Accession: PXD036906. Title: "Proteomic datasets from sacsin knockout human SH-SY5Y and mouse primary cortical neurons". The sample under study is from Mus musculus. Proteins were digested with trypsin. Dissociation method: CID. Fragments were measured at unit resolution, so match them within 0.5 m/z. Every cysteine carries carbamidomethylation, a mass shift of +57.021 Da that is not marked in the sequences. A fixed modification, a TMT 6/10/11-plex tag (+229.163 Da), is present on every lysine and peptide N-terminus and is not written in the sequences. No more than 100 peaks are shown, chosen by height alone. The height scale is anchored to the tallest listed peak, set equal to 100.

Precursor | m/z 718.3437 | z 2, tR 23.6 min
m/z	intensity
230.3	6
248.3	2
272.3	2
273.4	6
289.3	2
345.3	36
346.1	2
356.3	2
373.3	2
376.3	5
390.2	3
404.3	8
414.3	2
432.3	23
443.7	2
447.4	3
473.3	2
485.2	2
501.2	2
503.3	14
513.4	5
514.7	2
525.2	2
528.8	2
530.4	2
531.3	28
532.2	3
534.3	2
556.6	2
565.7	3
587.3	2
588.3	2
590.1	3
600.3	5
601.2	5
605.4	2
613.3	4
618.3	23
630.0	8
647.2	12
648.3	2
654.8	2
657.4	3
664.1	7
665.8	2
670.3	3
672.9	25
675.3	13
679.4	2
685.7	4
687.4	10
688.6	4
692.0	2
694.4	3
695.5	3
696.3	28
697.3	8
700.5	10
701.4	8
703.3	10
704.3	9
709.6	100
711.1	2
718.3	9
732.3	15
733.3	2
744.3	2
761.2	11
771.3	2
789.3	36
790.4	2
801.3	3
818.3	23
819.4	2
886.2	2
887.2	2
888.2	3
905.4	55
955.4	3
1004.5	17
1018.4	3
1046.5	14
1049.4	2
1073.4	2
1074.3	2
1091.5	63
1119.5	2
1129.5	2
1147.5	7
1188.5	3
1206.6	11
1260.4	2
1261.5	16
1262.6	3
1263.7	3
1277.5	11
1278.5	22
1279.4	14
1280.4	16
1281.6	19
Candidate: DSVSGGGPCTNR (high, 99%)
Calculated monoisotopic mass: 1434.6724 Da; Precursor mass error: +0.3 ppm; Share of listed intensity explained: 63%; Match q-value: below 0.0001; From protein: Glutamate receptor ionotropic, NMDA 2B (Grin2b, Q01097); Protein's organism: Mus musculus; Observed mass: 1434.673 Da; Stretches of unproven order: P8-C9
Identified fragments: y2 +NR = 289.3 | y3 +T = 390.2 | y5 +PC = 647.2 | y7 +GG = 761.2 | y8 +G = 818.3 | y9 +S = 905.4 | y10 +V = 1004.5 | y11 +S = 1091.5 | b1 +D = 345.3 | b2 +S = 432.3 | b3 +V = 531.3 | b4 +S = 618.3 | b5 +G = 675.3 | b6 +G = 732.3 | b7 +G = 789.3 | b9 +PC = 1046.5 | b10 +T = 1147.5 | b11 +N = 1261.5 | y6-NH3 = 687.4 | y7-NH3 = 744.3 | y8-NH3 = 801.3 | y11-H2O = 1073.4 | b3-H2O = 513.4 | b4-H2O = 600.3 | b5-H2O = 657.4 | b7-H2O = 771.3 | b10-H2O = 1129.5 | a2 = 404.3 | a3 = 503.3 | precursor-H2O++ = 709.6 | y5 isotope = 648.3 | y6-NH3 isotope = 688.6 | b6 isotope = 733.3 | b7 isotope = 790.4 | y8 isotope = 819.4 | y11-H2O isotope = 1074.3 | b11 isotope = 1262.6